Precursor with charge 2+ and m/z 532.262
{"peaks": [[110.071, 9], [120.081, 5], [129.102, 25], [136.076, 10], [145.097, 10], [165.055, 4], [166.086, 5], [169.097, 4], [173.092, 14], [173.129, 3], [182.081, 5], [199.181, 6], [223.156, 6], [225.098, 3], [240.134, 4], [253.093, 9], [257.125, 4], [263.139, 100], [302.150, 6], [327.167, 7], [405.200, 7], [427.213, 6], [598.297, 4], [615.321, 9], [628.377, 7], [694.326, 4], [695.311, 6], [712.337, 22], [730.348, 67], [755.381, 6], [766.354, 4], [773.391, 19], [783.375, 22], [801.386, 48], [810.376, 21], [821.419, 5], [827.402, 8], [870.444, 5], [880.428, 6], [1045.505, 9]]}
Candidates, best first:
* QKRSDDAPF	near certain, 99%
Modifications: none
Calculated monoisotopic mass: 1062.5094 Da
From protein: cAMP-dependent protein kinase regulatory subunit (kin-2, P30625)
Location: 289-297
Organism: Caenorhabditis elegans
Neutral mass: 1062.509 Da
Residues whose order the peaks leave open: Q1-D5
Annotated peaks: y2 (263.14), b6 (730.35), b7 (801.39), b7-H2O (783.38), b6-H2O (712.34), a7 (773.39), b5 (615.32), b8-H2O (880.43), y1 (166.09), imm(F) (120.08), internal AP (169.10), b5-NH3 (598.30), b2-NH3 (240.13)

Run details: Sample source (organism): Caenorhabditis elegans. Recorded for this sample: strain: syp-4::ha(ie29); gfp::cosa-1(meIs8); genotype: HA-tagged SYP-4, GFP-tagged COSA-1; material: meiotic nuclei from germline; time: young adult (48 hours after L1); medium: peptone-enriched nematode growth medium with E. coli OP50; treatment: bait: anti-HA antibody (SYP-4::HA); extract: anti-HA immunoprecipitation, in-gel digestion. The protease here was chymotrypsin.